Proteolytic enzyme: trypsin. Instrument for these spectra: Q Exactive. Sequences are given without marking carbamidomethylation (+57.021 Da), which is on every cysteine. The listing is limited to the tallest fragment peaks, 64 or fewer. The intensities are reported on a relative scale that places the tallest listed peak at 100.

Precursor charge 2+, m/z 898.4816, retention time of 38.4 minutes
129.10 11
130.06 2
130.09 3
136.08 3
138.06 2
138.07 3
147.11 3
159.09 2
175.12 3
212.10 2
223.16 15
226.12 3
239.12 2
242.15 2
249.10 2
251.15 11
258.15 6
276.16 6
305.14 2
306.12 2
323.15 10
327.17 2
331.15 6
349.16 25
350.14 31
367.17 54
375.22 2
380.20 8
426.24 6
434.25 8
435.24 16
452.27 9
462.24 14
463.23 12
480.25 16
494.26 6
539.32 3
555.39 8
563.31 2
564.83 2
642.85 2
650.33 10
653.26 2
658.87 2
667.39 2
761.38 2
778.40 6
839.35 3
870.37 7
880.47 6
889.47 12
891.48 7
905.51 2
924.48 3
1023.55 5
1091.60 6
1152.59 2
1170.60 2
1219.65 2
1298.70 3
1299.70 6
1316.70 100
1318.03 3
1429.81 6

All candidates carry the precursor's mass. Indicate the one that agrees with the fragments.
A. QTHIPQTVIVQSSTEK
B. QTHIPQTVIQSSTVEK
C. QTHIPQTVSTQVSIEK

Answer: B

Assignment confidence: high
Peak labels: 129.10 (y1-H2O) | 130.09 (y1-NH3) | 147.11 (y1) | 212.10 (b2-H2O) | 223.16 (HI-CO internal) | 226.12 (PQ internal) | 239.12 (TH internal) | 242.15 (IQ internal) | 251.15 (HI internal) | 258.15 (y2-H2O) | 276.16 (y2) | 327.17 (PQT internal) | 349.16 (b3-H2O) | 350.14 (b3-NH3) | 367.17 (b3) | 375.22 (y3) | 426.24 (PQTV internal) | 452.27 (a4) | 462.24 (b4-H2O) | 463.23 (b4-NH3) | 480.25 (b4) | 539.32 (PQTVI internal) | 563.31 (y5) | 650.33 (y6) | 761.38 (y7-NH3) | 778.40 (y7) | 889.47 (prec-H2O 2+) | 891.48 (y8) | 1091.60 (y10) | 1219.65 (y11) | 1298.70 (y12-H2O) | 1299.70 (y12-NH3) | 1316.70 (y12) | 1429.81 (y13)